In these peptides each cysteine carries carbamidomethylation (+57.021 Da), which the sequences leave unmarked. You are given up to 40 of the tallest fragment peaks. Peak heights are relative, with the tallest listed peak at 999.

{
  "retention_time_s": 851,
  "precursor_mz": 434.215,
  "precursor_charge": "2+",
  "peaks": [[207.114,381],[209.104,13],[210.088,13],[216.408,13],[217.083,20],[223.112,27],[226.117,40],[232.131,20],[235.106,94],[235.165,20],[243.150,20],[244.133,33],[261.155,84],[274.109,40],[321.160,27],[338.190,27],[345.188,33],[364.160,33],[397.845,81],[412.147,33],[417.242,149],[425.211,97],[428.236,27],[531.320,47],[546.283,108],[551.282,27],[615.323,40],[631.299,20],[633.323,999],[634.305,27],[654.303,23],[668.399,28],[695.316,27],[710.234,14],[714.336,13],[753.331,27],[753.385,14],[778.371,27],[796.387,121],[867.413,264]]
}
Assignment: AYSEGVNK, very strong, 99%
Modifications: none
Elemental formula: C37H58N10O14
Calculated mass: 866.4134 Da
Explained intensity: 75%
Backbone bonds with an ion: 5 of 7
Observed mass: 866.415 Da
Residues the ladder does not order: G5-V6, N7-K8
Peak identities: 207.114 [a2]; 235.106 [b2]; 244.133 [y2-NH3]; 261.155 [y2]; 417.242 [y4]; 425.211 [parent-H2O(2+)]; 546.283 [y5]; 633.323 [y6]; 778.371 [y7-H2O]; 796.387 [y7]; 867.413 [parent]

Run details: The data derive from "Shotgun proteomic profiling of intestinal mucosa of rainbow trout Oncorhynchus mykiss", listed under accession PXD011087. Species sampled: Oncorhynchus mykiss. Experimental condition: material: posterior intestinal mucosa; treatment: Yersinia ruckeri biotype 1 (CSF007-82) bath exposure; time: 3 days post exposure; extract: FASP tryptic digest. Cleavage enzyme: trypsin. MS/MS acquired on TripleTOF 5600.